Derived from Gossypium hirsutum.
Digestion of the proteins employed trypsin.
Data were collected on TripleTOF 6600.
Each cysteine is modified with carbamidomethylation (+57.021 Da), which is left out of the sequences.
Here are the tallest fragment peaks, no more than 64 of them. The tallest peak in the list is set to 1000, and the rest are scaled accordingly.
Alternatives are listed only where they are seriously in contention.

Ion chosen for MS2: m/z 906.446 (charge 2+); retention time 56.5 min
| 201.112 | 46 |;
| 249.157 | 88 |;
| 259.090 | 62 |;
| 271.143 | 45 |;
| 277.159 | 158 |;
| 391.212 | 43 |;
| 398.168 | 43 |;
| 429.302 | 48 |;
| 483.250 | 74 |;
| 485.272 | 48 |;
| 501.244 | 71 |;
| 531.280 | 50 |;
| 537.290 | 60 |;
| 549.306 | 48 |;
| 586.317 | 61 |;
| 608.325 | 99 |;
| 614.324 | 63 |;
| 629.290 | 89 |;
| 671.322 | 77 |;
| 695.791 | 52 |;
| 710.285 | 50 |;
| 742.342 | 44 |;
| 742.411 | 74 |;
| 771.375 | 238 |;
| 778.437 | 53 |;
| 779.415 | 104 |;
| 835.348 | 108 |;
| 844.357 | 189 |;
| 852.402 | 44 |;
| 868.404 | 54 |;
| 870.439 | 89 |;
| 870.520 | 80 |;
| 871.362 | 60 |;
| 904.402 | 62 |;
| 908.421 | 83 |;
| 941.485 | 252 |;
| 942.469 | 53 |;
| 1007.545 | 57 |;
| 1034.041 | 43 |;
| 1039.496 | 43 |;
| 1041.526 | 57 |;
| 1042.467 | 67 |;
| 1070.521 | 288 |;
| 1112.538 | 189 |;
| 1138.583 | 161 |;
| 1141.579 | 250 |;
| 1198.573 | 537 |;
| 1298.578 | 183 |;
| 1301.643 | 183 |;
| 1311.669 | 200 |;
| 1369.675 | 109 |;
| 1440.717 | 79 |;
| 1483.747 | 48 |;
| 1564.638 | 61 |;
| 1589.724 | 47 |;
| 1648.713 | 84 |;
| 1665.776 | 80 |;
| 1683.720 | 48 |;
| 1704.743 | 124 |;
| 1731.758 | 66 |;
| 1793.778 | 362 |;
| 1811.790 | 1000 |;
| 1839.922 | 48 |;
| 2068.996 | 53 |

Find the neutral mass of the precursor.
It is 1810.877 Da, since (m/z − 1.00728) × 2 gives that value.

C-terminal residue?
That is arginine (R).

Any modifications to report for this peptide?
Nope.

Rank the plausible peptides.
#1 IEEELGAEAVYAGASFR (high)

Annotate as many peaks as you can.
608.325: y6
771.375: y7
870.439: y8
941.485: y9
1070.521: y10
1141.579: y11
1198.573: y12
1311.669: y13
1440.717: y14
671.322: b6
1041.526: b10
391.212: y3-H2O

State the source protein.
phosphopyruvate hydratase (Eno, A8IMB0), residues 423 to 439; number of other genes with the same peptide: 2.